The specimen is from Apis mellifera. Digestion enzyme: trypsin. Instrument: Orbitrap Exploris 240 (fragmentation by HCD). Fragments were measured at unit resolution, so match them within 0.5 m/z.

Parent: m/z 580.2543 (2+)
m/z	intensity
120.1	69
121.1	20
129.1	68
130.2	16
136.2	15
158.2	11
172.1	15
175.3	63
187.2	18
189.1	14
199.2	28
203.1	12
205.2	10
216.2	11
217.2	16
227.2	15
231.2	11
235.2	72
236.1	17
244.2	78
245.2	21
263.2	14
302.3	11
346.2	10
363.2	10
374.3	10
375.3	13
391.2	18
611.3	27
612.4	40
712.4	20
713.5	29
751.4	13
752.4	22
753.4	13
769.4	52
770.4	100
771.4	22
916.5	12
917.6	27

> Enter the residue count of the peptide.
Peptide length = 11 residues.

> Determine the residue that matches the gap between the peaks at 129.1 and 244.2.
The peaks are 115.1 apart, matching aspartate (D) with residue mass 115.0.

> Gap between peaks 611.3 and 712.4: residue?
Gap 101.1: threonine (T), residue mass 101.0.

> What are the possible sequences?
GADFGTGYTDR
Chance of being right: 99%
Could also be: n/a

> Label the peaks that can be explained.
244.2 b3+; 120.1 imm F; 129.1 b2+; 175.3 y1+; 769.4 y7+; 611.3 y5+; 752.4 y7-NH3+; 712.4 y6+; 391.2 y3+ or b4+; 136.2 imm Y; 751.4 b8-H2O+ or y7-H2O+; 753.4 y7-NH3+ iso1; 916.5 y8+; 216.2 a3+; 158.2 y1-NH3+; 363.2 a4+; 374.3 y3-NH3+